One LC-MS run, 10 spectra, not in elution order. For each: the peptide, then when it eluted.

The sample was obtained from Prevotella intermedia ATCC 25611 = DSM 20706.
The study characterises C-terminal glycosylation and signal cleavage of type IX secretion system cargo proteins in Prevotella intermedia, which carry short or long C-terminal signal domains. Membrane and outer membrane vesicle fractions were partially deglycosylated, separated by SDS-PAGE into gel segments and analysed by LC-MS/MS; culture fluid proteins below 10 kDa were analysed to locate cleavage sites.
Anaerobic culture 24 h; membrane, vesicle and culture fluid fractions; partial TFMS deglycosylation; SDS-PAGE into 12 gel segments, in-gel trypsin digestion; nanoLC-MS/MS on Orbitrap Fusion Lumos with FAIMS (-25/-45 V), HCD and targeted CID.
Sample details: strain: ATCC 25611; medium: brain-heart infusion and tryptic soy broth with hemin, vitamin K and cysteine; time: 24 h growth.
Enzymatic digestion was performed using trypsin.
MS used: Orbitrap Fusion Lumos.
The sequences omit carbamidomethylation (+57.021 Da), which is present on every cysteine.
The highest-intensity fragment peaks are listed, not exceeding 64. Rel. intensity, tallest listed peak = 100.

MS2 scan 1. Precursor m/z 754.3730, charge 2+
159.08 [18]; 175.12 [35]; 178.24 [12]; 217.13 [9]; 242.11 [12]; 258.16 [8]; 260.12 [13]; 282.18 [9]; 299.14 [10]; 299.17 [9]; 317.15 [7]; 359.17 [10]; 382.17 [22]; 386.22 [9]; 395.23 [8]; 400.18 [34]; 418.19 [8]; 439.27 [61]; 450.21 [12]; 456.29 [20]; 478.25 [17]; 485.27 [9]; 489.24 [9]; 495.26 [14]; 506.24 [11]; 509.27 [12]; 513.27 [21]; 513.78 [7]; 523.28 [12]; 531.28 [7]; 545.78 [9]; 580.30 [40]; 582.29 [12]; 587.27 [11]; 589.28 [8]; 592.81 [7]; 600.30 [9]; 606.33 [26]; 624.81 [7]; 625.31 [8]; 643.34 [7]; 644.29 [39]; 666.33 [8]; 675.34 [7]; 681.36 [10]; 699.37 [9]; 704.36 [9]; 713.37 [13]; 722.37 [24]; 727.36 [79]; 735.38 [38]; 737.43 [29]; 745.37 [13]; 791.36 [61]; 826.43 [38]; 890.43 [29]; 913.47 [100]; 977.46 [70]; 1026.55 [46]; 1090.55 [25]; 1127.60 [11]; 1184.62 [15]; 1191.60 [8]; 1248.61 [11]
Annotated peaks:
175.12: y1
450.21: y3
587.27: y4
644.29: y5
791.36: y6
890.43: y7
977.46: y8
489.24: y8 2+
1090.55: y9
545.78: y9 2+
1191.60: y10
1248.61: y11
624.81: y11 2+
675.34: y12 2+
159.08: b2
260.12: b3
317.15: b4
418.19: b5
531.28: b6
258.16: y2-CH4SO
386.22: y3-CH4SO
523.28: y4-CH4SO
580.30: y5-CH4SO
727.36: y6-CH4SO
826.43: y7-CH4SO
913.47: y8-CH4SO
1026.55: y9-CH4SO
513.78: y9-CH4SO 2+
1127.60: y10-CH4SO
1184.62: y11-CH4SO
592.81: y11-CH4SO 2+
643.34: y12-CH4SO 2+
666.33: y12-H2O 2+
242.11: b3-H2O
299.14: b4-H2O
400.18: b5-H2O
513.27: b6-H2O
600.30: b7-H2O
699.37: b8-H2O
722.37: precursor-CH4SO 2+
745.37: precursor-H2O 2+
625.31: y11 2+ M+1
Sequence: TGTGTLSVFGHQM[+15.9949]R - 0.99
Retention time: 28.1 min

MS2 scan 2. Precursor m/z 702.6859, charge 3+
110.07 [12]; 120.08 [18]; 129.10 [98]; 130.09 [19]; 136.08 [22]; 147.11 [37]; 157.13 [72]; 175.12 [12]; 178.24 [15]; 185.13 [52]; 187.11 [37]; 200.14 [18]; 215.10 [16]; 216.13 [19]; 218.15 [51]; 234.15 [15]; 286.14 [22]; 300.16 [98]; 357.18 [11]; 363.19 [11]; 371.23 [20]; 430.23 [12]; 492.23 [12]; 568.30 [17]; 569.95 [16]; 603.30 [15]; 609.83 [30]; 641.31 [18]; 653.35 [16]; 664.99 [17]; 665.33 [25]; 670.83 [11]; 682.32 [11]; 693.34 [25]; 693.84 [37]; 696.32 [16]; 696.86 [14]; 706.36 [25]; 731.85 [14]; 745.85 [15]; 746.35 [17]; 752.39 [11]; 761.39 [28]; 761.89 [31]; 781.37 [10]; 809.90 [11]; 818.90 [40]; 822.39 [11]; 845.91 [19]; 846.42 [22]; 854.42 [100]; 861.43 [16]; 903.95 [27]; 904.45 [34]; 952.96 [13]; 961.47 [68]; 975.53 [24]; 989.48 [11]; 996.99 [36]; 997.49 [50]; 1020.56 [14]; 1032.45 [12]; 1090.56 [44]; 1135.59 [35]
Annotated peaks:
147.11: y1
218.15: y2
1020.56: y9
1135.59: y10
568.30: y10 2+
696.86: y12 2+
761.39: y13 2+
818.90: y14 2+
854.42: y15 2+
903.95: y16 2+
961.47: y17 2+
641.31: y17 3+
996.99: y18 2+
664.99: y18 3+
185.13: b2
300.16: b3
129.10: y1-H2O
130.09: y1-NH3
200.14: y2-H2O
752.39: y13-H2O 2+
809.90: y14-H2O 2+
845.91: y15-NH3 2+
696.32: b7-H2O
157.13: a2
187.11: internal DV-CO
215.10: internal DV
286.14: internal ADV
357.18: internal ADVA
120.08: imm(F)
665.33: y18 3+ M+1
761.89: y13 2+ M+1
846.42: y15-NH3 2+ M+1
904.45: y16 2+ M+1
997.49: y18 2+ M+1
Sequence: LADVADEEKDRASQNFVAK - 0.99
Retention time: 26.3 min

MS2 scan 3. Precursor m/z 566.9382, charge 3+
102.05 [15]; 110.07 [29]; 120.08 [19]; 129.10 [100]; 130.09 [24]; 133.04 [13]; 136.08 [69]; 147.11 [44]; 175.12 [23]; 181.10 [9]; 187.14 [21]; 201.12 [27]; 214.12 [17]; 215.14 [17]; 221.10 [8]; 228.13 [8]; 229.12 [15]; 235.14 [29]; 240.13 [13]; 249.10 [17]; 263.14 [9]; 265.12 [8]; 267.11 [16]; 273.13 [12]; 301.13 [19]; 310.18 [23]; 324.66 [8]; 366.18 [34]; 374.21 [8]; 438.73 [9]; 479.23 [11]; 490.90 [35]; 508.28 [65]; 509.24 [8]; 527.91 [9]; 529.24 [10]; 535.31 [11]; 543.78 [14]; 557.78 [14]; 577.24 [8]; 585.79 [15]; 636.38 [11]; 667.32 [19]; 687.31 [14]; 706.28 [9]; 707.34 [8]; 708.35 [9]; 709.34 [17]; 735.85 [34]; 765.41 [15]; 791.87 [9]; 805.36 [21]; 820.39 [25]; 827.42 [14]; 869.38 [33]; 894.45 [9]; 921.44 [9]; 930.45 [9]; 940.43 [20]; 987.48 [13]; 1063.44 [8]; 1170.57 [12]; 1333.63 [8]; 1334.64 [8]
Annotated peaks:
147.11: y1
310.18: y2
508.28: y4
636.38: y5
765.41: y6
894.45: y7
1170.57: y9
585.79: y9 2+
1333.63: y10
667.32: y10 2+
735.85: y11 2+
490.90: y11 3+
229.12: b2
366.18: b3
529.24: b4
805.36: b6
1063.44: b8
129.10: y1-H2O
130.09: y1-NH3
374.21: y6-H2O 2+
438.73: y7-H2O 2+
791.87: y12-NH3 2+
201.12: a2
249.10: internal EH-H2O
265.12: internal TY
267.11: internal EH
273.13: internal HY-CO
301.13: internal HY
577.24: internal EHYF
102.05: imm(E)
110.07: imm(H)
120.08: imm(F)
136.08: imm(Y)
1334.64: y10 M+1
Sequence: VEHYFEEEKPTYK - 0.99
Retention time: 24.9 min

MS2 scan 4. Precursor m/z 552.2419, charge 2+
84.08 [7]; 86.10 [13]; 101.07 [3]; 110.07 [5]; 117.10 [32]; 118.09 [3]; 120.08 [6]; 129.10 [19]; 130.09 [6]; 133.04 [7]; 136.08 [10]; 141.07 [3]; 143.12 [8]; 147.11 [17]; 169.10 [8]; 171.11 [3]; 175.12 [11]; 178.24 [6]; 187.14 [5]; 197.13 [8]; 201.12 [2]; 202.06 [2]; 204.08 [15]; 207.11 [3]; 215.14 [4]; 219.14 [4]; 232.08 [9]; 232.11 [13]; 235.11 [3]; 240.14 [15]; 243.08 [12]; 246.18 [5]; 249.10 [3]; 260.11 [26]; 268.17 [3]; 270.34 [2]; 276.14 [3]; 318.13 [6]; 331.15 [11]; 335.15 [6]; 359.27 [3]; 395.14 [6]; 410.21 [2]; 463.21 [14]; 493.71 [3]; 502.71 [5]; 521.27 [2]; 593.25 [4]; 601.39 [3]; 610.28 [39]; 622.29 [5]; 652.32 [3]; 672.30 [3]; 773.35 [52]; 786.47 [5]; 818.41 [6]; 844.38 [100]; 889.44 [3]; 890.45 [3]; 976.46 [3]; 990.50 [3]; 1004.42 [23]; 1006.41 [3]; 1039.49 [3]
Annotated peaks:
175.12: y1
335.15: y2
463.21: y3
610.28: y4
773.35: y5
844.38: y6
1004.42: y7
502.71: y7 2+
260.11: b2
331.15: b3
318.13: y2-NH3
593.25: y4-NH3
232.11: a2
204.08: internal CA-CO
207.11: internal AY-CO
232.08: internal CA
235.11: internal AY
276.14: internal FQ
395.14: internal CAY
101.07: imm(Q)
120.08: imm(F)
133.04: imm(C(cam))
136.08: imm(Y)
Sequence: VCAYFQCR - 0.99
Retention time: 27.6 min

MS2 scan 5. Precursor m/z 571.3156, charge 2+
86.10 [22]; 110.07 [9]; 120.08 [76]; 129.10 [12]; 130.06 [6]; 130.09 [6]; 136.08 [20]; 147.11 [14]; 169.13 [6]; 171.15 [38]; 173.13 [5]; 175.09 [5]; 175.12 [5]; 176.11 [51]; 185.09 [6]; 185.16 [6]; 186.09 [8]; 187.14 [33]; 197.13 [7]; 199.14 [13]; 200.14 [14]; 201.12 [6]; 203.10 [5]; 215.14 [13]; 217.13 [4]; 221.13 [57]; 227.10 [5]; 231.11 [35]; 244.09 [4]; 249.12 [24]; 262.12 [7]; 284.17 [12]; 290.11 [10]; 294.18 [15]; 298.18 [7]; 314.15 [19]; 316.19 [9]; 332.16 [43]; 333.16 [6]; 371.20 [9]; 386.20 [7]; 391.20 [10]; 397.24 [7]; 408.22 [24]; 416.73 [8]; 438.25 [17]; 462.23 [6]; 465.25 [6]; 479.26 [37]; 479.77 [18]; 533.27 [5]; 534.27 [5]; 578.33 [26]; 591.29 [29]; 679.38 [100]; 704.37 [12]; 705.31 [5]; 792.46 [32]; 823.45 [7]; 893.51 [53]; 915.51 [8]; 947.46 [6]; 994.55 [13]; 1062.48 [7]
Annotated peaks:
147.11: y1
294.18: y2
408.22: y3
479.26: y4
578.33: y5
679.38: y6
792.46: y7
893.51: y8
994.55: y9
249.12: b2
129.10: y1-H2O
130.09: y1-NH3
391.20: y3-NH3
462.23: y4-NH3
438.25: y8-H2O 2+
231.11: b2-H2O
332.16: b3-H2O
221.13: a2
173.13: internal TV-CO
185.09: internal TT-H2O
187.14: internal TI-CO
197.13: internal TI-H2O
201.12: internal TV
203.10: internal TT
215.14: internal TI
262.12: internal NF
298.18: internal TTI-H2O
316.19: internal TTI
333.16: internal ANF
386.20: internal TVAN
86.10: imm(L/I)
120.08: imm(F)
Sequence: FTTITVANFK - 0.99
Retention time: 38.9 min

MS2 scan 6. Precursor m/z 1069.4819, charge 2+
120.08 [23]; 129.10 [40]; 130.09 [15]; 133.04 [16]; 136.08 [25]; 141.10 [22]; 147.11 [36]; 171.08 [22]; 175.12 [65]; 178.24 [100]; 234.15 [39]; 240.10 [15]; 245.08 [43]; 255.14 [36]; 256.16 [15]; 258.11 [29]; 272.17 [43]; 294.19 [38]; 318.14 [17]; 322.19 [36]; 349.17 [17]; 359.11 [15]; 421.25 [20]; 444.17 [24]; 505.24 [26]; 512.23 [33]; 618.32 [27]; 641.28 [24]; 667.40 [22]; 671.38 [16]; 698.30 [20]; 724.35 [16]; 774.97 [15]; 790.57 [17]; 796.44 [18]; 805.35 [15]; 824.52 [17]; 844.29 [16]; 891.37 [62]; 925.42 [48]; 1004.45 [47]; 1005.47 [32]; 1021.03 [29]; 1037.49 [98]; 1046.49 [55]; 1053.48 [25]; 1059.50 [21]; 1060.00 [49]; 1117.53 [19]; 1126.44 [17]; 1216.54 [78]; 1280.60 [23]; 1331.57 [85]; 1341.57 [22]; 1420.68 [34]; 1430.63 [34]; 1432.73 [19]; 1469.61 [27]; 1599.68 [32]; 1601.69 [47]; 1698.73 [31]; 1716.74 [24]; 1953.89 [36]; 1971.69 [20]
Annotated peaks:
147.11: y1
234.15: y2
349.17: y3
512.23: y4
641.28: y5
891.37: y7
1004.45: y8
1280.60: y10
245.08: b2
129.10: y1-H2O
130.09: y1-NH3
136.08: imm(Y)
Sequence: DELNNNGTYIISYEYDSK - 0.99
Retention time: 44.0 min

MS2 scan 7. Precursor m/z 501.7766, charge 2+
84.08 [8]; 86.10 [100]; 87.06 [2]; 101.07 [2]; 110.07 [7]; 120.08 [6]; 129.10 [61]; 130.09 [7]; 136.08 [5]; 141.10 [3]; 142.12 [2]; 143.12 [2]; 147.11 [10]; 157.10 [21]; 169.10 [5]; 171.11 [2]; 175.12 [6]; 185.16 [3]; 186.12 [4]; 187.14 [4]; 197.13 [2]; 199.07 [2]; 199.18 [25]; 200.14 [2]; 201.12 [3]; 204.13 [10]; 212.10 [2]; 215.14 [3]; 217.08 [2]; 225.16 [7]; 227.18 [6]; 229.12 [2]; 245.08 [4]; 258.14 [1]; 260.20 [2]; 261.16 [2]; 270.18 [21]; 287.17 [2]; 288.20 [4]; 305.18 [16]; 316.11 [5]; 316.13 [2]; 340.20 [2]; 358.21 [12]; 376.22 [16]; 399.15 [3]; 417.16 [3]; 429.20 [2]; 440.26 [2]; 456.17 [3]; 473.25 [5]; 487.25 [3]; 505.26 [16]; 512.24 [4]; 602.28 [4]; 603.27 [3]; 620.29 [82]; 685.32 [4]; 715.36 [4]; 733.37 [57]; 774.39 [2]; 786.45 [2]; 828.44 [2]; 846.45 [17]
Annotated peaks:
147.11: y1
204.13: y2
305.18: y3
376.22: y4
505.26: y5
620.29: y6
733.37: y7
846.45: y8
157.10: b2
270.18: b3
130.09: y1-NH3
186.12: y2-H2O
287.17: y3-H2O
358.21: y4-H2O
487.25: y5-H2O
602.28: y6-H2O
603.27: y6-NH3
715.36: y7-H2O
828.44: y8-H2O
129.10: a2
199.18: internal II-CO
201.12: internal ID-CO
217.08: internal DE-CO
227.18: internal II
229.12: internal ID
245.08: internal DE
316.11: internal DEA
417.16: internal DEAT
429.20: internal IDEA
84.08: imm(K-NH3)
86.10: imm(L/I)
Sequence: GVIIDEATGK - 0.99
Retention time: 27.7 min

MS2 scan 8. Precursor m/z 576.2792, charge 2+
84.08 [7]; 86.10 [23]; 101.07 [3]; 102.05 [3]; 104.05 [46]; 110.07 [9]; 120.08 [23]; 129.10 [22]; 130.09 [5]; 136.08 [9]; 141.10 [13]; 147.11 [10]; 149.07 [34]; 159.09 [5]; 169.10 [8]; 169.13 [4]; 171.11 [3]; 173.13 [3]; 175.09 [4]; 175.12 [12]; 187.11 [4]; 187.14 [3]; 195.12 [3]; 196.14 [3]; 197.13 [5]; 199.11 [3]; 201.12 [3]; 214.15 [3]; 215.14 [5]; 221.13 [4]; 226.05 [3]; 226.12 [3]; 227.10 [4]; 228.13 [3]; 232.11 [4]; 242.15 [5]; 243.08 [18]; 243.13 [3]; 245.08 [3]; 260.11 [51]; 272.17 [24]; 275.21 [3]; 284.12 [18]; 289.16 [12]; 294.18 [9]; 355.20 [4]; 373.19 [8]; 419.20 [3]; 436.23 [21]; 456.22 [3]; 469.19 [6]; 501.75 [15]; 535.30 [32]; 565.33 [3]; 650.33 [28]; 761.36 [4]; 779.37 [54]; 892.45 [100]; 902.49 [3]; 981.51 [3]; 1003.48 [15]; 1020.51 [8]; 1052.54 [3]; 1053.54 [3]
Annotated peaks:
175.12: y1
289.16: y3
436.23: y4
535.30: y5
650.33: y6
779.37: y7
892.45: y8
1020.51: y9
260.11: b2
373.19: b3
419.20: y4-NH3
761.36: y7-H2O
1003.48: y9-NH3
501.75: y9-H2O 2+
243.08: b2-NH3
232.11: a2
214.15: internal QL-CO
215.14: internal LE-CO
242.15: internal QL
243.13: internal LE
245.08: internal ED
86.10: imm(L/I)
101.07: imm(Q)
102.05: imm(E)
104.05: imm(M)
120.08: imm(F)
Sequence: MQLEDVFGGR - 0.99
Retention time: 42.3 min

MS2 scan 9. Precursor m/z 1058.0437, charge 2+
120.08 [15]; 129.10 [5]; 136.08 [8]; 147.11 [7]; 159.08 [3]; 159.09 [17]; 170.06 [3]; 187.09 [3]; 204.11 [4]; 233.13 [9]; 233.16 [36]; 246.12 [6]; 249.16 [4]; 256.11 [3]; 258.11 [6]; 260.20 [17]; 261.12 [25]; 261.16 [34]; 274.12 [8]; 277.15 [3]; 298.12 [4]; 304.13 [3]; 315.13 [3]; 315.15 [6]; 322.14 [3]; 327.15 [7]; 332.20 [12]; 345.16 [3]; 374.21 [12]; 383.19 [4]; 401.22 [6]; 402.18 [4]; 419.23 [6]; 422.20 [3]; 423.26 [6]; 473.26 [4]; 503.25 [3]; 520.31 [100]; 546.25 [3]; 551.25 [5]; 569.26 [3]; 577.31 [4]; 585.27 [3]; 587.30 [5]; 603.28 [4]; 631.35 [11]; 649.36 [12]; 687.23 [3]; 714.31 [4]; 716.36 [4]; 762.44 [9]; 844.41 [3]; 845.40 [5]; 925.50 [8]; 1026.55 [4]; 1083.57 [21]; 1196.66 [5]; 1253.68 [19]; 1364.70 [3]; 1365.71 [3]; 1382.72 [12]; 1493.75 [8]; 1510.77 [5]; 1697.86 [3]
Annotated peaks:
147.11: y1
260.20: y2
423.26: y3
520.31: y4
649.36: y5
762.44: y6
925.50: y7
1026.55: y8
1083.57: y9
1196.66: y10
1253.68: y11
1382.72: y12
1510.77: y13
261.16: b2
332.20: b3
419.23: b4
129.10: y1-H2O
631.35: y5-H2O
1364.70: y12-H2O
1493.75: y13-NH3
401.22: b4-H2O
587.30: b5-H2O
233.16: a2
159.08: internal AS
233.13: internal PY-CO
246.12: internal SW-CO
249.16: internal YL-CO
256.11: internal SW-H2O
258.11: internal QE
261.12: internal PY
274.12: internal SW
277.15: internal YL
304.13: internal GTY-H2O
315.13: internal QEG
315.15: internal WQ
322.14: internal GTY
327.15: internal ASW-H2O
345.16: internal ASW
374.21: internal PYI
402.18: internal SWQ
503.25: internal YLEP
120.08: imm(F)
136.08: imm(Y)
159.09: imm(W)
1365.71: y12-H2O M+1
Sequence: FLASWQEGLGTYLEPYIK - 0.99
Retention time: 56.1 min

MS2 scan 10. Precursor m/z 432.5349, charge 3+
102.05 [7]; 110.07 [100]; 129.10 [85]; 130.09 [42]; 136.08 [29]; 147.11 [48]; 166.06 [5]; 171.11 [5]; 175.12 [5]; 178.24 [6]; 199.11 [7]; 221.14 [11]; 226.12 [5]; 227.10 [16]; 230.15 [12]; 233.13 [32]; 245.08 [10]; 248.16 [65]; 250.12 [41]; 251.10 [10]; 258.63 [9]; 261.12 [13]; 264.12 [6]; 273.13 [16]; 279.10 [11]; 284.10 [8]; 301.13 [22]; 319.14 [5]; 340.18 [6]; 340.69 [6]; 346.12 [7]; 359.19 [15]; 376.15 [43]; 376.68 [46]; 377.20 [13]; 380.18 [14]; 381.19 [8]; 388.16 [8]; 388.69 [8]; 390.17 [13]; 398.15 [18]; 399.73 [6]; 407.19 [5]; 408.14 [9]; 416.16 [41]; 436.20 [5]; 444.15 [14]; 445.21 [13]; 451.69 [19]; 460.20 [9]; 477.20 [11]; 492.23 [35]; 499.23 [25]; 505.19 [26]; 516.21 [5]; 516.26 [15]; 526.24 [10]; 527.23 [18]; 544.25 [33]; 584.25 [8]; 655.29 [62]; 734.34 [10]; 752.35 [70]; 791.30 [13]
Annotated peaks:
147.11: y1
248.16: y2
377.20: y3
492.23: y4
655.29: y5
752.35: y6
376.68: y6 2+
445.21: y7 2+
584.25: y9 2+
407.19: b3
544.25: b4
460.20: b7 2+
129.10: y1-H2O
130.09: y1-NH3
230.15: y2-H2O
359.19: y3-H2O
734.34: y6-H2O
436.20: y7-H2O 2+
226.12: b2-H2O
227.10: b2-NH3
390.17: b3-NH3
526.24: b4-H2O
527.23: b4-NH3
264.12: b4-NH3 2+
451.69: b7-NH3 2+
516.21: b8-NH3 2+
516.26: a4
233.13: internal PY-CO
245.08: internal DE
251.10: internal DY-CO
261.12: internal PY
273.13: internal YH-CO
279.10: internal DY
301.13: internal YH
346.12: internal DET
376.15: internal PYD
408.14: internal YDE
416.16: internal DYH
505.19: internal PYDE
102.05: imm(E)
110.07: imm(H)
136.08: imm(Y)
Sequence: KDYHPYDETK - 0.99
Retention time: 18.0 min